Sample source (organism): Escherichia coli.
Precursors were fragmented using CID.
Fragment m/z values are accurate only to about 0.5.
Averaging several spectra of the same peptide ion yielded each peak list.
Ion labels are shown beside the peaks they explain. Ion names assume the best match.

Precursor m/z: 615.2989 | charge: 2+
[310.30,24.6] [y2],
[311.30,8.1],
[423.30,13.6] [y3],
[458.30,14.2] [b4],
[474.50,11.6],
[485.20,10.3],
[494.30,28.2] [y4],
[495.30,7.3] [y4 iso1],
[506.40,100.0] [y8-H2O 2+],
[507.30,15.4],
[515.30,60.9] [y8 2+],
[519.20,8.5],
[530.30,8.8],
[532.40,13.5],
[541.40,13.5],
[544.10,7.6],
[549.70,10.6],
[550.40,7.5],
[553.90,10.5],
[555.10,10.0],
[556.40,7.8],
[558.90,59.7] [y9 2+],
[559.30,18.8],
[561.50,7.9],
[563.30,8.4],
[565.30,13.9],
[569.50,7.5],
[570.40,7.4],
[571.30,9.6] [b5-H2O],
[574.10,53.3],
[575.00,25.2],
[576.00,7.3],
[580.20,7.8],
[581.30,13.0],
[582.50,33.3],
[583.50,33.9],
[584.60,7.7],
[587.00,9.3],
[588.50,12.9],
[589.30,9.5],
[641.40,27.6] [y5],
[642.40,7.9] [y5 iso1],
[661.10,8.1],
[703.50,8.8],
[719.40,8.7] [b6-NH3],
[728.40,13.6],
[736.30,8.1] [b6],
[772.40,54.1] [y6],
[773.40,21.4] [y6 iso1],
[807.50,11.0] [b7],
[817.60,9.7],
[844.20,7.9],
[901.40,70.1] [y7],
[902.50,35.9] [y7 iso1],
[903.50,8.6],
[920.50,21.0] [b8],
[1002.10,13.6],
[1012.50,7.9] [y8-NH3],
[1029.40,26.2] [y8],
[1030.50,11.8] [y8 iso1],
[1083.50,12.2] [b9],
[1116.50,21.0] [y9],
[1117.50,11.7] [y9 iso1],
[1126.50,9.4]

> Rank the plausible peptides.
ISQEMM(+15.99)ALYK, 0.99

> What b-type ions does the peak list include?
b4, b6, b7, b8 and b9.